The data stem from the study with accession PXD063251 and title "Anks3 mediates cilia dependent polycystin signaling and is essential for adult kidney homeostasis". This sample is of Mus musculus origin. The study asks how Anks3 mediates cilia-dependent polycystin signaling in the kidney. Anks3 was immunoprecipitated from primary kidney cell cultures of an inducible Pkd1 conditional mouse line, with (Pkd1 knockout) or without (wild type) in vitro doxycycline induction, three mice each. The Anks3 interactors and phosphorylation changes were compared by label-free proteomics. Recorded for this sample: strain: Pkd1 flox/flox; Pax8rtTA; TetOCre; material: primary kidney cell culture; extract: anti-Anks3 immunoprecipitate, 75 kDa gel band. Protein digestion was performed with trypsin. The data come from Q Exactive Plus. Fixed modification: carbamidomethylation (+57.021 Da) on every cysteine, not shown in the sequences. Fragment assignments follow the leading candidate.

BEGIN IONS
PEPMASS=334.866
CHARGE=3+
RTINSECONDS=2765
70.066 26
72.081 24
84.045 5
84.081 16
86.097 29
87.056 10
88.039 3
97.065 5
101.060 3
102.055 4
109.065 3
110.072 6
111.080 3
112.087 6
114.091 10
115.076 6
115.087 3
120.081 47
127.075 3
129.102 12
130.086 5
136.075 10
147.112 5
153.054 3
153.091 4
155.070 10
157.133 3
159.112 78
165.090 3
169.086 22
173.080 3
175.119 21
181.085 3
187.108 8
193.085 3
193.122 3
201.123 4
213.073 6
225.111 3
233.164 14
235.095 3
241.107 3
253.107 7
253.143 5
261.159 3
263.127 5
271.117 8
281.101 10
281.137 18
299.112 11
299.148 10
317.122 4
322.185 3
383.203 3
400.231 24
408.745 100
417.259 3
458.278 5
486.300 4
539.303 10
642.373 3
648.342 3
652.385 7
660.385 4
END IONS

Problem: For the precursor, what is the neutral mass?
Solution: From (m/z − 1.00728) × 3 we get 1001.576 Da.

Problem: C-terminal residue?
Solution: Arginine [R].

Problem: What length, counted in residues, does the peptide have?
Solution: 8 residues long.

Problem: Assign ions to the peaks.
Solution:
m/z 175.119: y1 +R
m/z 400.231: y3 +PQ
m/z 408.745: y6^2+ +FLR
m/z 458.278: y7^2+ +V
m/z 187.108: b2 +SV
m/z 383.203: y3-NH3
m/z 539.303: y4-NH3
m/z 652.385: y5-NH3
m/z 159.112: a2
m/z 233.164: int(FL-CO)
m/z 261.159: int(FL)
m/z 417.259: int(FLR)
m/z 70.066: P immonium
m/z 72.081: V immonium
m/z 84.045: Q-NH3 immonium
m/z 86.097: L/I immonium
m/z 112.087: R-NH3 immonium
m/z 120.081: F immonium

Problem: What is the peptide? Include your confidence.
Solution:
#1 SVFLRPQR 95%